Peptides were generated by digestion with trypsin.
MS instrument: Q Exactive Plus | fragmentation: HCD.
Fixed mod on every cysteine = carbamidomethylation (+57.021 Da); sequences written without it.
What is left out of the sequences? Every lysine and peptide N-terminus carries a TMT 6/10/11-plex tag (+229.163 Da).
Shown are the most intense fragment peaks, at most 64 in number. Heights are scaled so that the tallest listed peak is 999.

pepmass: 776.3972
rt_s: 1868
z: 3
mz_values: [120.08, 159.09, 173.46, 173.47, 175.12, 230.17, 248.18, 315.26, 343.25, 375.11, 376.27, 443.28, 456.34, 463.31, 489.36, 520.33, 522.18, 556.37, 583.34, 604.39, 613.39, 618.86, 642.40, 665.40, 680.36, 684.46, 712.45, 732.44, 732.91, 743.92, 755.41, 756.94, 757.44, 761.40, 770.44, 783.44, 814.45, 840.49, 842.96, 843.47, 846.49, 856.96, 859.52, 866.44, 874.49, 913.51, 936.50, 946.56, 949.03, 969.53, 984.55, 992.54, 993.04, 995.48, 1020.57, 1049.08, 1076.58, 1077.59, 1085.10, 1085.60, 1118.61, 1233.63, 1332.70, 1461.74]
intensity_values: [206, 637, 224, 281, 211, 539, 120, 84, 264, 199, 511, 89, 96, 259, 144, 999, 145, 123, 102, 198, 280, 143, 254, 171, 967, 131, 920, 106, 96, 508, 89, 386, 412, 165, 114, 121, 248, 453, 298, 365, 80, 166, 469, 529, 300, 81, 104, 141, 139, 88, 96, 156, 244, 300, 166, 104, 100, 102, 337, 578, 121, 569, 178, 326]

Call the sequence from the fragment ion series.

The neutral mass calculated from the precursor m/z 776.3972 and charge 3+ is 2326.170 Da.

From the C-terminus, the y series, with water plus one proton (19.018) as its origin:
y1 376.27: +357.25 = K(+229.16)
y2 463.31: +87.04 = S
y3 520.33: +57.02 = G
y4 680.36: +160.03 = C(+57.02)
y5 866.44: +186.08 = W
y6 995.48: +129.04 = E
The last y ion falls 1331.70 short of MH+, which corresponds to a gap that this step does not resolve

b series, N-terminal residue first, counted from a proton (1.007):
b2 443.28: +442.27 = a gap that could be G + R, or N + V, after taking off the terminal +229.16
b3 556.37: +113.09 = L/I
b4 613.39: +57.02 = G
b5 712.45: +99.06 = V
b6 859.52: +147.07 = F
b7 946.56: +87.04 = S
b9 1118.61: +172.05 = a gap that could be D + G
b10 1233.63: +115.02 = D
b11 1332.70: +99.07 = V
b12 1461.74: +129.04 = E

These steps get as far as [gap 442.27]LGVFS[gap 172.05]DVEWCGSK, leaving the gaps open. L is written for L/I.

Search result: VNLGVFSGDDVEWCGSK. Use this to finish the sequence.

The gap of 442.27 is (tmt)-VN, calculated 442.274.
The gap of 172.05 is GD, calculated 172.048.
Peptide mass: 2326.167 Da (calculated).

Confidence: almost certain, 99%
Fragment ions: 120.08 immonium F | 159.09 immonium W | 230.17 cleaved tag | 375.11 internal SGDD | 376.27 y1 | 443.28 b2 | 463.31 y2 | 520.33 y3 | 556.37 b3 | 613.39 b4 | 680.36 y4 | 684.46 a5 | 712.45 b5 | 859.52 b6 | 866.44 y5 | 946.56 b7 | 995.48 y6 | 1118.61 b9 | 1233.63 b10 | 1332.70 b11 | 1461.74 b12